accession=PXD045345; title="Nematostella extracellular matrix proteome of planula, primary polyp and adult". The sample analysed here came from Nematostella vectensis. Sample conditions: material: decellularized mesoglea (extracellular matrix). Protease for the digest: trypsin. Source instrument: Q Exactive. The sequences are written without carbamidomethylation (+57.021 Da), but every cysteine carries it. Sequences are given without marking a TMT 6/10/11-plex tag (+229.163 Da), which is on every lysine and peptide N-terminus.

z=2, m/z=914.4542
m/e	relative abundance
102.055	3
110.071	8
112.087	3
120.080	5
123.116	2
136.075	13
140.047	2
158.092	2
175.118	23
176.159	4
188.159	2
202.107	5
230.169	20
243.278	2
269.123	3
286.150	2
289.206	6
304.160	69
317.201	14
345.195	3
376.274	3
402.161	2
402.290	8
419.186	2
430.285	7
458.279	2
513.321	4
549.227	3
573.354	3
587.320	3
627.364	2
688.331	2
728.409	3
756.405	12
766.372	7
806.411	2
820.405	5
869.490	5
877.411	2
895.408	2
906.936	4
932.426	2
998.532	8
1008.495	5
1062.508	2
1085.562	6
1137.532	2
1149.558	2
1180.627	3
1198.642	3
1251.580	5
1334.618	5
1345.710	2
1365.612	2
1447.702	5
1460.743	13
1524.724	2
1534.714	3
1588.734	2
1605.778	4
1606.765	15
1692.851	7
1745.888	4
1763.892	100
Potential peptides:
1. SLM[Oxidation]NEIESIFDER, very high, 99%
Molecular formula: C75[13C]4H127N18[15N]O28S | Calculated mass: 1826.8923 Da | Mass error: +0.8 ppm | Share of listed intensity explained: 55% | Bonds covered: 11 of 12 | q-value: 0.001 | From protein: Paired amphipathic helix protein Sin3a (NEMVEDRAFT_v1g104010, A7S4D8) | Protein's organism: Nematostella vectensis | Stretches of unproven order: I9-F10
Labelled peaks: 102.055 imm E, 112.087 imm R-NH3, 120.080 imm F, 158.092 y1-NH3+, 175.118 y1+, 230.169 intact tag, 286.150 y2-H2O+, 289.206 a1+, 304.160 y2+, 317.201 b1+, 402.161 y3-NH3+, 402.290 a2+, 419.186 y3+, 430.285 b2+, 513.321 b3-CH4SO+, 549.227 y4-NH3+, 627.364 b4-CH4SO+, 756.405 b5-CH4SO+, 766.372 y6+, 820.405 b5+, 869.490 b6-CH4SO+, 895.408 y7+, 998.532 b7-CH4SO+, 1008.495 y8+, 1085.562 b8-CH4SO+, 1137.532 y9+, 1149.558 b8+, 1198.642 b9-CH4SO+, 1251.580 y10+, 1334.618 y11-CH4SO+, 1345.710 b10-CH4SO+, 1447.702 y12-CH4SO+, 1460.743 b11-CH4SO+, 1524.724 b11+